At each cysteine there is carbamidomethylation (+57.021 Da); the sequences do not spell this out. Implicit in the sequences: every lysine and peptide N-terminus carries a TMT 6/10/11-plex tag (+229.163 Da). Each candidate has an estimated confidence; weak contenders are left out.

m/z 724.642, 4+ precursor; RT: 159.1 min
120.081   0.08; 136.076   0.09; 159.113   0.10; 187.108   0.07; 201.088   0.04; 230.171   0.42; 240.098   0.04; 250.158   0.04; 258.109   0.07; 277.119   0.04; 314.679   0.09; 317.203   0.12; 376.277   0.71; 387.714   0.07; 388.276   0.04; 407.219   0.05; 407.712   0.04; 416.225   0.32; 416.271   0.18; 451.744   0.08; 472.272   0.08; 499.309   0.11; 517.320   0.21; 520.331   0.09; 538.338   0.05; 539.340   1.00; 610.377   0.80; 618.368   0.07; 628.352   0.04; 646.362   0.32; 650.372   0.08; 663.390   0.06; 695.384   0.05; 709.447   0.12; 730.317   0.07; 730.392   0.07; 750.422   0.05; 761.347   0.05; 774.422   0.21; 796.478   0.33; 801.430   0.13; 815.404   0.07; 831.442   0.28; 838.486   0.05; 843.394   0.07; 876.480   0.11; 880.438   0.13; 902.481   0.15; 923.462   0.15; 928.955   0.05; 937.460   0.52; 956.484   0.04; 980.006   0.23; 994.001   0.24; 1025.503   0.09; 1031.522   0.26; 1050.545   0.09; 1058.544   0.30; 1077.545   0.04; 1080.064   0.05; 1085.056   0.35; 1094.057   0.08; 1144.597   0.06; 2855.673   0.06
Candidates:
1. SVTEQGAELSNEERNLLSVAYK (99%)
Modified residues: only the fixed ones
Matched intensity: 73%
Bonds covered: 17 of 21
Protein: 14-3-3 protein zeta/delta (YWHAZ, P63104)
Organism: Homo sapiens
Order taken from the database: S10-R14
Annotated peaks: immonium Y = 136.076 | internal SV-28 = 159.113 | internal SV = 187.108 | internal AE = 201.088 | whole tag = 230.171 | internal EQ-18 = 240.098 | internal EQ = 258.109 | b1 = 317.203 | y1 = 376.277 | a2 = 388.276 | b2 = 416.271 | b3-18 = 499.309 | b3 = 517.320 | y2 = 539.340 | y3 = 610.377 | a4 = 618.368 | b4-18 = 628.352 | b4 = 646.362 | y4 = 709.447 | b5 = 774.422 | y5 = 796.478 | b6 = 831.442 | y13^2 = 876.480 | b14^2 = 880.438 | b7 = 902.481 | b15-17^2 = 928.955 | b15^2 = 937.460 | b16^2 = 994.001 | b8 = 1031.522 | b17^2 = 1050.545 | b18-18^2 = 1085.056 | b18^2 = 1094.057 | b9 = 1144.597
Probably mixed in: ESVNAAFEMTLTEGSK, 3+, precursor 724.71. Ions: y3 = 520.331 | b5 = 730.392 | y5 = 750.422 | b6 = 801.430 | b8 = 1077.545

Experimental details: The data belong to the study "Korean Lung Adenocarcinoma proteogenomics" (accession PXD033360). Taxonomy: Homo sapiens. Recorded for this sample: material: lung tissue; clinical group: never-smoker lung adenocarcinoma without EGFR or ALK alteration; extract: tryptic peptides, high-pH reversed-phase fraction, global proteome; fraction: 10. Protein cleavage by trypsin. For these measurements the instrument was Q Exactive and fragmentation was done by HCD.